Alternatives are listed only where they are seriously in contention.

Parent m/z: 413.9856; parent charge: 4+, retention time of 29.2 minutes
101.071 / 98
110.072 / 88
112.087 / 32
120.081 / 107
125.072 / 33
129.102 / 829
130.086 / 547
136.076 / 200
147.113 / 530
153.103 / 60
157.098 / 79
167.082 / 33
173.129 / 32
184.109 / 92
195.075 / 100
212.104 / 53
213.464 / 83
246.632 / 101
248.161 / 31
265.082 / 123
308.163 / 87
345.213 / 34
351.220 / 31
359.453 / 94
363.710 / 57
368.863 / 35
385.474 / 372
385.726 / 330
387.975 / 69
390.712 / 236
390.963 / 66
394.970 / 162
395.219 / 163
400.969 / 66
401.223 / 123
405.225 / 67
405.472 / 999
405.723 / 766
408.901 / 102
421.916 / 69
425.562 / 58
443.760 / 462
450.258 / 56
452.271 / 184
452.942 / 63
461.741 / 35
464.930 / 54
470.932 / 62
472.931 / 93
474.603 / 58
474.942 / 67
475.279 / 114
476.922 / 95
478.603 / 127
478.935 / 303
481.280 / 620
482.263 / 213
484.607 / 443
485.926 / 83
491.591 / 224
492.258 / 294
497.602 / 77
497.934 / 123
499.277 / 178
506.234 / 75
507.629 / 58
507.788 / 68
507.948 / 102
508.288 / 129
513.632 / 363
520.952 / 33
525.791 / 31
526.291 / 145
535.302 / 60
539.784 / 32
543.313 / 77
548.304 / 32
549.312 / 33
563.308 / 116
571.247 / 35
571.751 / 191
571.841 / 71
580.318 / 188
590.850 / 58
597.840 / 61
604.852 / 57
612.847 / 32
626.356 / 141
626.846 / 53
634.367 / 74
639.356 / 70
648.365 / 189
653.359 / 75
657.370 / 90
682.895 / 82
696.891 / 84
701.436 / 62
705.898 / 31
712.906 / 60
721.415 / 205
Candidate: NPSLRAQGQIRSPTK (near certain)
Molecular formula: C69H121N25O22
Precursor mass error: +0.9 ppm
Share of listed intensity explained: 38%
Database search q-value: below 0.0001
Protein match: Adenylyl cyclase-associated protein 2 (Cap2, Q9CYT6)
Order taken from the database: L4-R5, G8-Q9, I10-S12
Peak labels:
147.113	y1
248.161	y2
345.213	y3
701.436	y6
351.220	y6++
443.760	y8++
507.788	y9++
543.313	y10++
452.271	y12+++
721.415	y13++
481.280	y13+++
513.632	y14+++
385.474	y14++++
212.104	b2
639.356	b6
129.102	y1-H2O
130.086	y1-NH3
499.277	y9-NH3++
612.847	y11-NH3++
712.906	y13-NH3++
195.075	b2-NH3
184.109	a2
101.071	imm. Q
112.087	imm. R-NH3
385.726	y14++++ 13C

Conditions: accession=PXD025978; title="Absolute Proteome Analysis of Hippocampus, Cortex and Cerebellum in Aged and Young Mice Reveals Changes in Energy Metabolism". Biological source: Mus musculus. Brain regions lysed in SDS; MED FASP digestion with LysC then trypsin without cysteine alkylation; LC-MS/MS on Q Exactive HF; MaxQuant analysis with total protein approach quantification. Conditions of this sample: strain: C57BL/10J; extract: SDS lysate, MED FASP LysC and trypsin digest. Protease used: trypsin. MS2 spectra: HCD, acquired on Q Exactive HF.